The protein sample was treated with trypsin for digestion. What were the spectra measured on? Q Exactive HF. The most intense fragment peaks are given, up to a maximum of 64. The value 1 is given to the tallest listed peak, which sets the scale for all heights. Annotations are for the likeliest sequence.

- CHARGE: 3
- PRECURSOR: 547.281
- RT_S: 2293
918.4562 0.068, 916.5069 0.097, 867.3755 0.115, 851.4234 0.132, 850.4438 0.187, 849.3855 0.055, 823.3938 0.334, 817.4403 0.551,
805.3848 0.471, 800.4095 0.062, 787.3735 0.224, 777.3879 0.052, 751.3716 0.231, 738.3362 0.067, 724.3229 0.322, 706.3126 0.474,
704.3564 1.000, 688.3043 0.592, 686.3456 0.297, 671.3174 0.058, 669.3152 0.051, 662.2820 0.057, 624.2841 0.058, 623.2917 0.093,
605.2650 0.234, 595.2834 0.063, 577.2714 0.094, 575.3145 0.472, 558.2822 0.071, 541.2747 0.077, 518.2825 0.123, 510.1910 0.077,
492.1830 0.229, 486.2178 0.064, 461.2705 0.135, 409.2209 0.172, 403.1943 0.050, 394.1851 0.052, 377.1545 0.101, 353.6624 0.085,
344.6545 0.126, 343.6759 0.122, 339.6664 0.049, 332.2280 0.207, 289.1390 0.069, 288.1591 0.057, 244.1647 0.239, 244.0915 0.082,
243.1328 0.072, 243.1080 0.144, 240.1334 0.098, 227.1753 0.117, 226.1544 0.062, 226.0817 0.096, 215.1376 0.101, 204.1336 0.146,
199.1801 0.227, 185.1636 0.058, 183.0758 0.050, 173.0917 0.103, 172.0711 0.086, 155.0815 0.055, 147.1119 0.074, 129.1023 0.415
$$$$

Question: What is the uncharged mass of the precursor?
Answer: Neutral mass = 3 × (m/z − 1.00728) = 1638.821 Da.

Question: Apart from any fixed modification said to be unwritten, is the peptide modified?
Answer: No modifications to list.

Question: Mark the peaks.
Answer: 147.1119 (y1 +K), 204.1336 (y2 +G), 332.2280 (y3 +K), 461.2705 (y4 +E), 575.3145 (y5 +N), 288.1591 (y5(2+)), 704.3564 (y6 +E), 817.4403 (y7 +I), 409.2209 (y7(2+)), 916.5069 (y8 +V), 510.1910 (b5), 724.3229 (b7 +LT), 823.3938 (b8 +V), 129.1023 (y1-18), 558.2822 (y5-17), 686.3456 (y6-18), 343.6759 (y6-18(2+)), 800.4095 (y7-17), 183.0758 (b2-18), 377.1545 (b4-18), 492.1830 (b5-18), 605.2650 (b6-18), 706.3126 (b7-18), 353.6624 (b7-18(2+)), 805.3848 (b8-18), 403.1943 (b8-18(2+)), 918.4562 (b9-18), 173.0917 (a2), 541.2747 (precursor-18(3+)), 215.1376 (int(LT)), 226.0817 (int(EN-18)), 243.1328 (int(IE)), 244.0915 (int(EN)), 486.2178 (int(IENE))

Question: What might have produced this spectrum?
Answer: EAGHDLTVIENEKGK (near certain, 99%)

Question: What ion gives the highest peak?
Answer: The signal at m/z 704.3564 corresponds to y6, namely the last 6 residues (ENEKGK), charge 1+.

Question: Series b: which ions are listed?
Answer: b5, b7 and b8.

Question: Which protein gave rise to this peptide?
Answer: YfkM (BATR1942_01500, A0ABM5LTU7), residues 27 to 41.

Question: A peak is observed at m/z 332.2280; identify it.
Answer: That peak, m/z 332.2280, is y3: the last 3 residues (KGK), charge 1+.